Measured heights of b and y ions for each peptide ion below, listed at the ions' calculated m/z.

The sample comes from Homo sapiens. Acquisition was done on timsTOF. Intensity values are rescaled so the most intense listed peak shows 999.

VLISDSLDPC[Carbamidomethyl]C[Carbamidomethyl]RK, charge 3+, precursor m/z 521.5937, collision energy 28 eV
326.244 232 b3
413.276 332 b4
463.245 296 y3
518.239 647 y8++
575.753 364 y9++
619.269 507 y10++
623.275 212 y4
675.811 719 y11++
720.328 999 y5
732.353 332 y12++
835.355 272 y6
948.439 184 y7
1035.471 80 y8
1150.498 192 y9
1237.530 188 y10

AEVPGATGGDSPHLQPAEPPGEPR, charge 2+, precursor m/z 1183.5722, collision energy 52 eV
626.314 636 b7
652.341 999 y6
855.384 753 b10
942.416 818 b11
949.474 636 y9
1077.532 661 y10
1190.616 337 y11
1289.612 260 b14
1424.728 130 y13
1585.760 791 b17

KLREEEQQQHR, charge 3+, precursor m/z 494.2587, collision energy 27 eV
312.178 679 y2
440.236 336 y3
568.295 839 y4
585.299 583 b9++
620.295 999 y9++
656.373 240 b5
696.354 464 y5
785.415 464 b6
1169.591 591 b9

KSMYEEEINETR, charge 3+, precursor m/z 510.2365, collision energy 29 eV
276.167 270 y2
347.175 387 b3
405.209 103 y3
510.236 63 y8++
510.238 203 b4
519.252 999 y4
632.336 729 y5
639.281 333 b5
761.379 45 y6
768.323 144 b6
890.421 45 y7
897.366 203 b7
1010.450 428 b8

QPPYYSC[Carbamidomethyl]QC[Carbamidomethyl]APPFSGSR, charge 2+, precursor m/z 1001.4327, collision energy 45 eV
319.172 397 y3
406.204 356 y4
553.273 342 y5
650.326 370 y6
747.378 999 y7
818.416 459 y8
896.361 390 b7
978.446 370 y9
1106.505 267 y10
1353.567 315 y12

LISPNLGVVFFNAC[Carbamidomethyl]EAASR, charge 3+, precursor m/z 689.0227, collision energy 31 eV
333.188 348 y3
404.225 312 y4
513.227 402 y9++
533.268 181 y5
636.296 999 y11++
638.387 104 b6
685.830 398 y12++
693.298 588 y6
695.409 416 b7
764.336 357 y7
794.477 240 b8
878.378 226 y8
893.545 416 b9
919.946 407 y17++
1025.447 262 y9
1040.614 253 b10
1172.515 86 y10
1372.762 108 b13